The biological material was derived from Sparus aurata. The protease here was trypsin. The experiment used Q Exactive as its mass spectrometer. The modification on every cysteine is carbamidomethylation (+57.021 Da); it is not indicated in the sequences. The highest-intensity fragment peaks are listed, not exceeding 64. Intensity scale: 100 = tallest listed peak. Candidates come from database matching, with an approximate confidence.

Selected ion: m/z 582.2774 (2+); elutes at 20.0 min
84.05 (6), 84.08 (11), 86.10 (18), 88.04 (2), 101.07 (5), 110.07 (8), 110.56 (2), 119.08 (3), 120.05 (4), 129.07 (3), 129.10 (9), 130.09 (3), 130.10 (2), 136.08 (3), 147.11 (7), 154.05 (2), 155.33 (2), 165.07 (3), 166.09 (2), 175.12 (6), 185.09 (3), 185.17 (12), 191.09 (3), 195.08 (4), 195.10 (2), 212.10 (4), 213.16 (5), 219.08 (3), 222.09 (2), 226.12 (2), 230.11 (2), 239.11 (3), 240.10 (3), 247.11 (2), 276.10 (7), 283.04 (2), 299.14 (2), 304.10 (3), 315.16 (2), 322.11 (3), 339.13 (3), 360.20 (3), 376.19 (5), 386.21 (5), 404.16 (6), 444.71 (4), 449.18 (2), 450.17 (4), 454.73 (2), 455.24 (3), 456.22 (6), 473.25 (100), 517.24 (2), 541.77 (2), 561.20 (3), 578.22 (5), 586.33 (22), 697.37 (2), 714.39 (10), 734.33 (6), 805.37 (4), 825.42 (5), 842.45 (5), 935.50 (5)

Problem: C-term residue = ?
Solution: R (arginine).

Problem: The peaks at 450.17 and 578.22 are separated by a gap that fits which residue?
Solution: The gap comes to 128.05. The residue that fits is glutamine (Q), residue mass 128.06.

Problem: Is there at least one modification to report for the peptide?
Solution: Yes, the following: oxidation on M3.

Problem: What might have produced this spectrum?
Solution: SSM(+15.99)QQIPSNR
How sure: very strong

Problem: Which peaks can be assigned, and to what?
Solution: 84.05: immonium Q-NH3, 86.10: immonium L/I, 101.07: immonium Q, 175.12: y1, 185.09: internal PS, 276.10: internal M(+15.99)Q, 299.14: internal PSN, 304.10: b3-H2O, 322.11: b3, 376.19: y3, 404.16: internal M(+15.99)QQ, 450.17: b4, 455.24: y4-H2O, 456.22: y4-NH3, 473.25: y4, 561.20: b5-NH3, 578.22: b5, 586.33: y5, 697.37: y6-NH3, 714.39: y6, 825.42: y7-NH3, 842.45: y7

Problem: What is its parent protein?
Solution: Keratin 18b (LOC115584132, A0A671XAV3), residues 6 to 15.

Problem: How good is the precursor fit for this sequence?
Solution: The calculated m/z equals 582.2773; accordingly, the error equals +0.2 ppm.

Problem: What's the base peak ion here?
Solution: The peak at m/z 473.25 is assigned to y4, which represents the last 4 residues (PSNR), charge 1+.